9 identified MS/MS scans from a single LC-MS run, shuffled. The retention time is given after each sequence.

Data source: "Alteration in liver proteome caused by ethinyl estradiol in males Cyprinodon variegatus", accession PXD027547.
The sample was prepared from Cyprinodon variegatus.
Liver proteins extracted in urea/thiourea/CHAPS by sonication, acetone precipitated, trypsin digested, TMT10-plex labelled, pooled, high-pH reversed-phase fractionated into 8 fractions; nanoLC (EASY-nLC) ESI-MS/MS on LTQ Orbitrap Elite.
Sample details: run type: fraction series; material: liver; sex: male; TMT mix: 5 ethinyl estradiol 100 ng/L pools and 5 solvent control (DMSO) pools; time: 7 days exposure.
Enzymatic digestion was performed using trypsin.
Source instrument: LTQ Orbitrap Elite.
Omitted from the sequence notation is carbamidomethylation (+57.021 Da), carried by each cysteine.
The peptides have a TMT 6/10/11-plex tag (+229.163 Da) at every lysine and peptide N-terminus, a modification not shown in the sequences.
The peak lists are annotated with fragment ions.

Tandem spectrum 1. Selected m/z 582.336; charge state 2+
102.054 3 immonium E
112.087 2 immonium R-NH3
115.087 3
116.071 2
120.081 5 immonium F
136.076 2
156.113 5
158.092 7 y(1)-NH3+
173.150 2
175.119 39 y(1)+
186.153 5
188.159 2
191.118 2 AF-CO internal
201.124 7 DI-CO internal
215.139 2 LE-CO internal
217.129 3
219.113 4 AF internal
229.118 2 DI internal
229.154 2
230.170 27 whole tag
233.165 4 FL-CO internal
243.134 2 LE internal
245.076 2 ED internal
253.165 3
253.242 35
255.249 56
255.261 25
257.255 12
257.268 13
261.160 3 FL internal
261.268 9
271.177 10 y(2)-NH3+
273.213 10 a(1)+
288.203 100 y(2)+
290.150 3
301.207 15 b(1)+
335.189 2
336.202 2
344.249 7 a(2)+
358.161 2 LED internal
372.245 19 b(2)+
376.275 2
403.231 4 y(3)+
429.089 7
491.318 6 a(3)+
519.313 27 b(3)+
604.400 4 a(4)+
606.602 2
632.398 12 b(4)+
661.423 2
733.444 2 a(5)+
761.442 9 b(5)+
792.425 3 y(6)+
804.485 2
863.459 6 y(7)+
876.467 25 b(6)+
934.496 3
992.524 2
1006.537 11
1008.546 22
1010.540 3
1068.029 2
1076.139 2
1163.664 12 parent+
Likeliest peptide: AAFLEDIR, probability 99%
RT (min): 116.8

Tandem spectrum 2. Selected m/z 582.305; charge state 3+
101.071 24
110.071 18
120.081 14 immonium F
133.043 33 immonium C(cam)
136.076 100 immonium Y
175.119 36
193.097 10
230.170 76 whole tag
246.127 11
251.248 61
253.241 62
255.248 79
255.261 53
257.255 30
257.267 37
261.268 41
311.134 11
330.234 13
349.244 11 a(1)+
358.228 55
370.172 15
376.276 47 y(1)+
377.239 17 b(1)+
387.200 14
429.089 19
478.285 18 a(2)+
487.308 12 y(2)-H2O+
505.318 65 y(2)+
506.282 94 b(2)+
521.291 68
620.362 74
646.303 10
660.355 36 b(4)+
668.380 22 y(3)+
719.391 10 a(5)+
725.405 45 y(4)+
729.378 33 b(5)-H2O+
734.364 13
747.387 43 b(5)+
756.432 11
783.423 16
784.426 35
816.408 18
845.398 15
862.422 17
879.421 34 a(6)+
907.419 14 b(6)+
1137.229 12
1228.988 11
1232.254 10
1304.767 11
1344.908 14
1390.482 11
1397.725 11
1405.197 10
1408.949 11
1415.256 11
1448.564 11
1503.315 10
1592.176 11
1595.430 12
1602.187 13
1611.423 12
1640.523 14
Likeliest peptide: FEPGSCLGYEK, probability 99%
RT (min): 111.1

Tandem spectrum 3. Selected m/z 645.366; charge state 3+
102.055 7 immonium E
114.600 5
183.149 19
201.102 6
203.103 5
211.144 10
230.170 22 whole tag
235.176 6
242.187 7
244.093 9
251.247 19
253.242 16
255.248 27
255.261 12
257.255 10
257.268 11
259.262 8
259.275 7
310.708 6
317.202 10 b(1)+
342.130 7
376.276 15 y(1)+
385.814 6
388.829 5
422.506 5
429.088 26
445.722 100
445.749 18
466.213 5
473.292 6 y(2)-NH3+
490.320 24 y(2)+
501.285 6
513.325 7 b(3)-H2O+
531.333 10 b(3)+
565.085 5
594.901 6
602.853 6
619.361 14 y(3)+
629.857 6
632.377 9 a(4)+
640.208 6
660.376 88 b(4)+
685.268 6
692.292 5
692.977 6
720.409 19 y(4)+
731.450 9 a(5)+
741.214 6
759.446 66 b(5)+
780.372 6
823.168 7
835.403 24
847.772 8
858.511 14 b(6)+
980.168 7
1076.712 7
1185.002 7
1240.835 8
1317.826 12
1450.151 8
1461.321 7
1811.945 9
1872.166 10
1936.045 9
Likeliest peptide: SLTEVVNELTENK, probability 99%
RT (min): 159.2

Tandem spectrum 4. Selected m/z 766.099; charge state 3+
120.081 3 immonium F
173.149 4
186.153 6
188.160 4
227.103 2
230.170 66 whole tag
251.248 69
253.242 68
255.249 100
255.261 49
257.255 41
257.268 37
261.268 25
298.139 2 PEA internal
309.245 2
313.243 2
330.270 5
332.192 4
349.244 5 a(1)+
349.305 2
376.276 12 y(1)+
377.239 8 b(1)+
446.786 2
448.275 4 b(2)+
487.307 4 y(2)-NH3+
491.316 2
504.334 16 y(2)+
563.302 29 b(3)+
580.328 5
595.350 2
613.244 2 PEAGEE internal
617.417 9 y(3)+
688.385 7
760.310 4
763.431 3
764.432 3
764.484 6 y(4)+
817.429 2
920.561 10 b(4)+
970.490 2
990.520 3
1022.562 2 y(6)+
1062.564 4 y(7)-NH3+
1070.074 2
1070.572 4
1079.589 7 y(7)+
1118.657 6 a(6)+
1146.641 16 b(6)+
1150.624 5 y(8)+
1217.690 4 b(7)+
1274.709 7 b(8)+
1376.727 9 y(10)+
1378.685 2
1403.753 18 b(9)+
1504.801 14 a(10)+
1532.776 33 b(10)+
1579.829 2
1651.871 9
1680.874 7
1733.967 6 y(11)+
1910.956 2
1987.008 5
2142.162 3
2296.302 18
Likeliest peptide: FADKPEAGEEFIQK, probability 99%
RT (min): 111.8

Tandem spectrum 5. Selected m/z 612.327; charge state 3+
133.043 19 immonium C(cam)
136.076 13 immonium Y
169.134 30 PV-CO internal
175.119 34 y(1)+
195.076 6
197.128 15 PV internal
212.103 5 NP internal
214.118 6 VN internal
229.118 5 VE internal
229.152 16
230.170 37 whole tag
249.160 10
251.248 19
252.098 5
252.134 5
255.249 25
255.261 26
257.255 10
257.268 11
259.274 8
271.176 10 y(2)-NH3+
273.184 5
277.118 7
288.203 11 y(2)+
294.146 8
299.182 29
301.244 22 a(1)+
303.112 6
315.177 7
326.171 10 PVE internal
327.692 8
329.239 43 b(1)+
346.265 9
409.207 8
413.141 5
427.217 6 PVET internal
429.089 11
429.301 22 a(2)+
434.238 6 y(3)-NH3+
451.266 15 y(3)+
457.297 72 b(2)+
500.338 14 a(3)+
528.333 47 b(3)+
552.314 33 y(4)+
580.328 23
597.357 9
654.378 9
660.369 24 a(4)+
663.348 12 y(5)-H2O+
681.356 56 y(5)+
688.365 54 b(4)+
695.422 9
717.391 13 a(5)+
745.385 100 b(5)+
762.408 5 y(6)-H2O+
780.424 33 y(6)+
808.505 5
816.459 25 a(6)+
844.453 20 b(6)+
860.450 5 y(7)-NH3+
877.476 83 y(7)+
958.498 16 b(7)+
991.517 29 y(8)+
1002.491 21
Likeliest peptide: VQACGVNPVETYIR, probability 99%
RT (min): 113.5

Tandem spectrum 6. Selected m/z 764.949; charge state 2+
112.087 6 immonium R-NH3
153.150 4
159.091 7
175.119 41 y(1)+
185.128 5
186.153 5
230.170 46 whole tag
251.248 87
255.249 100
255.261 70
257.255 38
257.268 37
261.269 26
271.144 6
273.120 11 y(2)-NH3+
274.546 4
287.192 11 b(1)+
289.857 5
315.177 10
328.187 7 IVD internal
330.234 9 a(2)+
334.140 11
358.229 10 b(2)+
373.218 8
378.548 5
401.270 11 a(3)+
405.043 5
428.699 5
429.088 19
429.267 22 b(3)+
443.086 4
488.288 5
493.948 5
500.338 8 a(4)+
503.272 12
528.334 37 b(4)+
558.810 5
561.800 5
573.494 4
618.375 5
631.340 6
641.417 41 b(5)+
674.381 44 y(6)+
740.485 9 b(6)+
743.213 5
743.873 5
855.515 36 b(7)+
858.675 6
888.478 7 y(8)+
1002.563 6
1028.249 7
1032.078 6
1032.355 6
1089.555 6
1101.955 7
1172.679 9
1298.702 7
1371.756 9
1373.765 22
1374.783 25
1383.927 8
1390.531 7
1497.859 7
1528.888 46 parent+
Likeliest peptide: GAAVIVDIATVDR, probability 99%
RT (min): 129.8

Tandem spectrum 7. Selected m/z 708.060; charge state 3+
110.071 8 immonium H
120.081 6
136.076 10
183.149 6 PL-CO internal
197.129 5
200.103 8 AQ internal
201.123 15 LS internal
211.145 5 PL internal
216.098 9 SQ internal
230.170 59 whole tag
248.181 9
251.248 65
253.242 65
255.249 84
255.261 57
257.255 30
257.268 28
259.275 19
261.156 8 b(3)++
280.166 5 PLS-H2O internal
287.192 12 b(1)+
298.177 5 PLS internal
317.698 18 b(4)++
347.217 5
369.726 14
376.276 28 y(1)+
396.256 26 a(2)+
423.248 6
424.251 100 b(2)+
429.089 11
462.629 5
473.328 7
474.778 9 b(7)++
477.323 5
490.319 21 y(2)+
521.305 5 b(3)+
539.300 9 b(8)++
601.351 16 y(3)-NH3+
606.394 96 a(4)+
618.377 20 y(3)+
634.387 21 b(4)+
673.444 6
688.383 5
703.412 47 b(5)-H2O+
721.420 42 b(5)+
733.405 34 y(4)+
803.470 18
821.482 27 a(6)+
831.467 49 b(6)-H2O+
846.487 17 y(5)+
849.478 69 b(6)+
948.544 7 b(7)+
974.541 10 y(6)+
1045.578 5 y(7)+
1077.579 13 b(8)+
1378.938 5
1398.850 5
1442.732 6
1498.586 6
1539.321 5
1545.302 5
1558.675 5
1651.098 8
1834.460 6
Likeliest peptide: GHPLSQVEAQLDQNK, probability 99%
RT (min): 95.4

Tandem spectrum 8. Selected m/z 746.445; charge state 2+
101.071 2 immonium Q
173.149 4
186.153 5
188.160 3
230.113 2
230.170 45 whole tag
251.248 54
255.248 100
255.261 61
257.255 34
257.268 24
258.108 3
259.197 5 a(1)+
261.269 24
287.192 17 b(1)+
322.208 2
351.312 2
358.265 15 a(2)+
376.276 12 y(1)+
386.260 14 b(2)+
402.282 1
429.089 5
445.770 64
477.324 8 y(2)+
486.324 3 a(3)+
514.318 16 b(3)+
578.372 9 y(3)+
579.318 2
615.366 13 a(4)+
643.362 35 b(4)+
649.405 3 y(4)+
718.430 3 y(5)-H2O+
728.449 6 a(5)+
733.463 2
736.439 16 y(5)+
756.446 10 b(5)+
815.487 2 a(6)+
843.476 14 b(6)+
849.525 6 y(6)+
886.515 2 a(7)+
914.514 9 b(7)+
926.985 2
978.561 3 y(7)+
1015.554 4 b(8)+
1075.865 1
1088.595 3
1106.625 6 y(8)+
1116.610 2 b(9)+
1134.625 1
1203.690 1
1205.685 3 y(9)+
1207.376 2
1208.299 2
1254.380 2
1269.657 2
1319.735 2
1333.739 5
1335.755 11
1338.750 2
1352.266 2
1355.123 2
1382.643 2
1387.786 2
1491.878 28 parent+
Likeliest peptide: GVQEISATTK, probability 99%
RT (min): 79.0

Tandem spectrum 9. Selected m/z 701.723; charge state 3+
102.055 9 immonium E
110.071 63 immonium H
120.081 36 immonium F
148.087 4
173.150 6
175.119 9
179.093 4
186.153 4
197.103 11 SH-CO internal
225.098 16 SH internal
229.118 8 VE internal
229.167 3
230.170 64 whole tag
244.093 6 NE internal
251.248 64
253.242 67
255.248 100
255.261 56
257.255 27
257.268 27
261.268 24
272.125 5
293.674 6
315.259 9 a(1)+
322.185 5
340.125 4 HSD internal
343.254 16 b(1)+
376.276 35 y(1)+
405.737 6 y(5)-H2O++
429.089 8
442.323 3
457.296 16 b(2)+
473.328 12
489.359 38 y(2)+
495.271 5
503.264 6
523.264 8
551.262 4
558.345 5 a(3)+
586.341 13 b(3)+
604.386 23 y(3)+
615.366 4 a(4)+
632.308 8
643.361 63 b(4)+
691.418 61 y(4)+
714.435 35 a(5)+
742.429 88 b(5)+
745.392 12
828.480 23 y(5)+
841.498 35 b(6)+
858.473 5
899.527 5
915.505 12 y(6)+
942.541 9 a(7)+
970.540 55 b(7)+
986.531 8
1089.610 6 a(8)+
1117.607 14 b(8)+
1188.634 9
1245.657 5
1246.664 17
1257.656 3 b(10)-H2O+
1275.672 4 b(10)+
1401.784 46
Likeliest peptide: LNEGVVEFASHSDLK, probability 99%
RT (min): 120.7